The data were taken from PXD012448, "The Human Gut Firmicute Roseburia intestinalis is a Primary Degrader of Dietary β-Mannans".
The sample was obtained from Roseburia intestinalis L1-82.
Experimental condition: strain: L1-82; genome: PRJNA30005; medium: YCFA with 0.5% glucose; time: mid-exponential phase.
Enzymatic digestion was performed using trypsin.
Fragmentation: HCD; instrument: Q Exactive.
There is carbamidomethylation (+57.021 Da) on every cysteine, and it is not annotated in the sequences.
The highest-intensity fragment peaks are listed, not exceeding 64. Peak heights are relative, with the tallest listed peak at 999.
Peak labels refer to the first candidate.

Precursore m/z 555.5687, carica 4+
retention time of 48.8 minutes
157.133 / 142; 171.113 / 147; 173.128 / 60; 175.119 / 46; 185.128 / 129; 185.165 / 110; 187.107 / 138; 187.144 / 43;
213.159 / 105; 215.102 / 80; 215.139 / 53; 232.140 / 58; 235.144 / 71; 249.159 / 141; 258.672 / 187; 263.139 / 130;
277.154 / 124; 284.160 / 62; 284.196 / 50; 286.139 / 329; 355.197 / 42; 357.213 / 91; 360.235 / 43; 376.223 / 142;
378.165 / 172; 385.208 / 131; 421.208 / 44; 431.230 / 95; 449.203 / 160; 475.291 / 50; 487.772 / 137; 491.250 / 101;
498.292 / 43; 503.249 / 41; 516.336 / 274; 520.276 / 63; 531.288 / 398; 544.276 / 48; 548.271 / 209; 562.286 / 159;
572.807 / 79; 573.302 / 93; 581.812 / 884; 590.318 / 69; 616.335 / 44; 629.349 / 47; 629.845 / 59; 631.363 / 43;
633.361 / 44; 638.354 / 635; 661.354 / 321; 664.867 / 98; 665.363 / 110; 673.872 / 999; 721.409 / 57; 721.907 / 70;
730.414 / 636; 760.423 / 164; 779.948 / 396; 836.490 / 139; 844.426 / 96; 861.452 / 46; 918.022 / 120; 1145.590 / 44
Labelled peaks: 175.119 (y1), 232.140 (y2), 516.336 (y4), 258.672 (y4^2), 631.363 (y5), 861.452 (y7), 431.230 (y7^2), 487.772 (y8^2), 531.288 (y9^2), 581.812 (y10^2), 638.354 (y11^2), 673.872 (y12^2), 730.414 (y13^2), 779.948 (y14^2), 836.490 (y15^2), 918.022 (y16^2), 171.113 (b2), 286.139 (b3), 385.208 (b4), 548.271 (b5), 661.354 (b6), 760.423 (b7), 844.426 (y7-17), 1145.590 (y10-17), 572.807 (y10-18^2), 573.302 (y10-17^2), 629.349 (y11-18^2), 629.845 (y11-17^2), 664.867 (y12-18^2), 665.363 (y12-17^2), 721.409 (y13-18^2), 721.907 (y13-17^2), 357.213 (a4), 520.276 (a5), 633.361 (a6), 157.133 (internal IA-28), 185.128 (internal IA), 185.165 (internal IV-28), 187.107 (internal DV-28), 187.144 (internal IT-28), 213.159 (internal IV), 215.102 (internal DV), 215.139 (internal IT), 235.144 (internal VY-28), 249.159 (internal YI-28), 263.139 (internal VY), 277.154 (internal YI), 284.196 (internal VIA), 376.223 (internal VYI), 378.165 (internal DVY), 449.203 (internal ADVY), 475.291 (internal VYIV), 491.250 (internal DVYI)
Leading candidate: VADVYIVIAITSITEDKRGR (99%)
Modifications: none
Molecular formula: C98H167N27O31
Calculated mass: 2218.2321 Da
Mass error: +6.1 ppm
Intensity explained: 93%
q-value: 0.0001
Protein: Acyl-CoA dehydrogenase, C-terminal domain protein (bcd, C7G575)
Precursor neutral mass: 2218.246 Da
Order not fixed by the main ion series: V1-A2, T14-E15, K17-R18